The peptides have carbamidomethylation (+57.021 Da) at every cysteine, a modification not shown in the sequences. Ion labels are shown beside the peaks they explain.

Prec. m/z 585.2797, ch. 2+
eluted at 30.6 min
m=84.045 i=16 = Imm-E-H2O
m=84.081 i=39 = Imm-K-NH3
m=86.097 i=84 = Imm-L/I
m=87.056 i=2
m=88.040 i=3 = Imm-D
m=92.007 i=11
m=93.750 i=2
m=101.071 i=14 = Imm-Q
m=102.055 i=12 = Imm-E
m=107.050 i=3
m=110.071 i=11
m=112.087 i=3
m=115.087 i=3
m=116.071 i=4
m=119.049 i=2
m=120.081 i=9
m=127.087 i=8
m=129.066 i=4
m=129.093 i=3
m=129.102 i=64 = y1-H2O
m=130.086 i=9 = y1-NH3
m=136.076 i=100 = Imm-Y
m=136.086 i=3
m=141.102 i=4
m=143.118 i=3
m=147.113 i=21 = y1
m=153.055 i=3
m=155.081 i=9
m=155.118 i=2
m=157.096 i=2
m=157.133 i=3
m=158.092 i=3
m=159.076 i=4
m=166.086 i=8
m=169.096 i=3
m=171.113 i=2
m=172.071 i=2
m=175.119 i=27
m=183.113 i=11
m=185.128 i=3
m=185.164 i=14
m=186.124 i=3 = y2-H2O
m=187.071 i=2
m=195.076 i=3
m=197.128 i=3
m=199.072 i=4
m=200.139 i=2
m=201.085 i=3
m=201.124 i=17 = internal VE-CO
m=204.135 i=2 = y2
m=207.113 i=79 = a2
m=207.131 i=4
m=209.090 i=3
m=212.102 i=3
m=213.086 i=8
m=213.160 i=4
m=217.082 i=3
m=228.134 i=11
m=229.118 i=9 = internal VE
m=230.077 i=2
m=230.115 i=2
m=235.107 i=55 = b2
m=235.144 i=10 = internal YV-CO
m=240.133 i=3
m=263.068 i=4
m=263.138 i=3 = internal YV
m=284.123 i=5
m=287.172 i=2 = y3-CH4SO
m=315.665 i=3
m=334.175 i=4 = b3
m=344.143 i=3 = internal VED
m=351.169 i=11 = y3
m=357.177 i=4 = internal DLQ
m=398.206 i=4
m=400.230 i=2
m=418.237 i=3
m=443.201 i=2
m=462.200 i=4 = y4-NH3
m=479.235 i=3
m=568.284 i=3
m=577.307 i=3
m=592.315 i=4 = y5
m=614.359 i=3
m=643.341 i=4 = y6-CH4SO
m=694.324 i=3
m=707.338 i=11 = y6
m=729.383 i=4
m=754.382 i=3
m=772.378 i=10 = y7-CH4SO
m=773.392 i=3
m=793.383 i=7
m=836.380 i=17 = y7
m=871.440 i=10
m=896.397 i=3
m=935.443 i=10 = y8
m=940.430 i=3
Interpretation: AYVEDLQM[+15.9949]GK 0.99
Modified residues: oxidation on M8
Formula: C50H80N12O18S
Error: +1.2 ppm
Intensity explained: 67%
Cleavages seen: 7 of 9
From protein: fructose-bisphosphatase (PANT1444_LOCUS8396, A0A7S0HLS7)
Position in protein: 318-327
Precursor neutral mass: 1168.545 Da
Residues the ladder does not order: A1-Y2, L6-Q7

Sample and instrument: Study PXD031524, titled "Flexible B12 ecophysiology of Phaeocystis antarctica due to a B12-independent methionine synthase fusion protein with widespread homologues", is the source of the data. The sample originates from Phaeocystis antarctica. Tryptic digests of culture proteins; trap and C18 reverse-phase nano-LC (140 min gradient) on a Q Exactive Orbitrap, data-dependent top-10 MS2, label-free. Proteins were subjected to digestion with trypsin. Tandem mass spectra were obtained on Q Exactive.